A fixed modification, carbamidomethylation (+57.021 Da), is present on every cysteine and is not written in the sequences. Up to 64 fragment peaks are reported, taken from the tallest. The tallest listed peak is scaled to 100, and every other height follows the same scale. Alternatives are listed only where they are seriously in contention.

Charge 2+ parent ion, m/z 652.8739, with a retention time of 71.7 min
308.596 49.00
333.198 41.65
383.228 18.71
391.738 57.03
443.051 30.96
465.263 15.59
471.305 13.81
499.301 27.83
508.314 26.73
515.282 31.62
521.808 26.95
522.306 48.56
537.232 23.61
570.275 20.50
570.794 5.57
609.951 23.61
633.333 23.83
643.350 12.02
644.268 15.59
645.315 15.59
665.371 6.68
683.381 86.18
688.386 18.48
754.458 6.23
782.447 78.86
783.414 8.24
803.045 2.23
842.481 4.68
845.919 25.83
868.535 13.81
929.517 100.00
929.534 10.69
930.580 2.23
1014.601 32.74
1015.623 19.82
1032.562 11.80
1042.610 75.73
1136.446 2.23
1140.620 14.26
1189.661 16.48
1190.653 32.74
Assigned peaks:
  499.301 b5
  683.381 b7 +PS
  782.447 b8 +V
  929.517 b9 +F
  465.263 b9++
  1042.610 b10 +I
  521.808 b10++
  1189.661 b11 +F
  665.371 b7-H2O
  471.305 a5
  754.458 a8
  1014.601 a10
Best hit: RTVAAPSVFIFP
Match confidence: confident
Calculated mass: 1303.7289 Da | Bonds covered: 6 of 11 | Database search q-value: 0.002 | Observed mass: 1303.733 Da | Peptide ends: one end was not made by the enzyme | Order not fixed by the main ion series: R1-A5, P6-S7

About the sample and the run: The sample was digested using trypsin. Acquired on Q Exactive.